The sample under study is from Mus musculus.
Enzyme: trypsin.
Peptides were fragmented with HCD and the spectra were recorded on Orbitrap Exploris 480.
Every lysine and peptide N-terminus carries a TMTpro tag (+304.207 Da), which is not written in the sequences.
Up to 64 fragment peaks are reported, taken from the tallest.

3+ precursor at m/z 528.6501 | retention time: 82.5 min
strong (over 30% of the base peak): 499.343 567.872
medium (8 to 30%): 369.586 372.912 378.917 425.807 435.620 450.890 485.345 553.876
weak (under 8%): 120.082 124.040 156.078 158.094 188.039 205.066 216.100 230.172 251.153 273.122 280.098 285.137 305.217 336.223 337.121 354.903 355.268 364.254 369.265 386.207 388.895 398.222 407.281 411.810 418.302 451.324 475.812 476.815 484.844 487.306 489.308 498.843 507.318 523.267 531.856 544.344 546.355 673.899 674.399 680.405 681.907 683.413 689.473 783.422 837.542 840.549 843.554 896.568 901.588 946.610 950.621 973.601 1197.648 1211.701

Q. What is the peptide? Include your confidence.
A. KLFHLGM[Oxidation]N, probability 99%

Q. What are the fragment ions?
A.
280.10  y2 +M[Oxidation]N
337.12  y3 +G
369.27  b1(2+) +K
425.81  b2(2+) +L
499.34  b3(2+) +F
567.87  b4(2+) +H
216.10  y2-CH4SO
273.12  y3-CH4SO
386.21  y4-CH4SO
523.27  y5-CH4SO
783.42  y7-CH4SO
507.32  prec-CH4SO(3+)
398.22  int. LFH
120.08  Imm-F
305.22  intact tag

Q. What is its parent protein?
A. Sulfide:quinone oxidoreductase, mitochondrial (Sqor, Q9R112), residues 443 to 450.

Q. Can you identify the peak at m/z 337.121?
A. The ion observed at m/z 337.121 is y3. It represents the last 3 residues (GMN), charge 1+.

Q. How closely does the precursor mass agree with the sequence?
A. The expected m/z is 528.6456, making the error +8.5 ppm.

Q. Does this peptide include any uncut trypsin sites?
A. Yes, 1: after K1.